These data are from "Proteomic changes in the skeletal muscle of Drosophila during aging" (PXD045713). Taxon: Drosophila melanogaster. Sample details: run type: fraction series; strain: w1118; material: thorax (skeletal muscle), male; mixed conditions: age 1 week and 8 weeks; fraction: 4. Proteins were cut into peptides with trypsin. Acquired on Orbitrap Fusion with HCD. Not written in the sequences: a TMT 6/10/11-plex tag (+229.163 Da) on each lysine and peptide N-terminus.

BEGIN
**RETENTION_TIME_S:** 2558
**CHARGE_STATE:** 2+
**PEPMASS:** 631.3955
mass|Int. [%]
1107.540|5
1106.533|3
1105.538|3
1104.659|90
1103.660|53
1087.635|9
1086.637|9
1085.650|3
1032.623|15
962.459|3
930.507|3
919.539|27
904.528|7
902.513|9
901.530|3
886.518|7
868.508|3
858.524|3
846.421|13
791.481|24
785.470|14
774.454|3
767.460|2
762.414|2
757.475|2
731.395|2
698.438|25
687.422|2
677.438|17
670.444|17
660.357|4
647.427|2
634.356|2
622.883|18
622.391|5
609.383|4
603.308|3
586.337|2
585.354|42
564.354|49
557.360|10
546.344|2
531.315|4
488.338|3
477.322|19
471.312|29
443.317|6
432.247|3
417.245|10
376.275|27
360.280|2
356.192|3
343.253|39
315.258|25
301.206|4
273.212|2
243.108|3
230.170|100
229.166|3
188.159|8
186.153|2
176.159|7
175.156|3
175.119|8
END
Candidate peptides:
1. LQNISTK [almost certain]
Chemical formula: C50[13C]8H102N12[15N]2O16 | Mass error: -3.4 ppm | Matched intensity: 64% | Bond coverage: 6 of 6 | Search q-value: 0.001 | Order taken from the database: none
Peaks accounted for:
376.275,y1 +K
477.322,y2 +T
564.354,y3 +S
677.438,y4 +I
791.481,y5 +N
919.539,y6 +Q
343.253,b1 +L
471.312,b2 +Q
585.354,b3 +N
698.438,b4 +I
785.470,b5 +S
886.518,b6 +T
546.344,y3-H2O
774.454,y5-NH3
901.530,y6-H2O
902.513,y6-NH3
767.460,b5-H2O
868.508,b6-H2O
315.258,a1
443.317,a2
557.360,a3
670.444,a4
757.475,a5
858.524,a6
622.391,p-H2O²⁺
622.883,p-NH3²⁺
243.108,int QN
356.192,int QNI
230.170,intact tag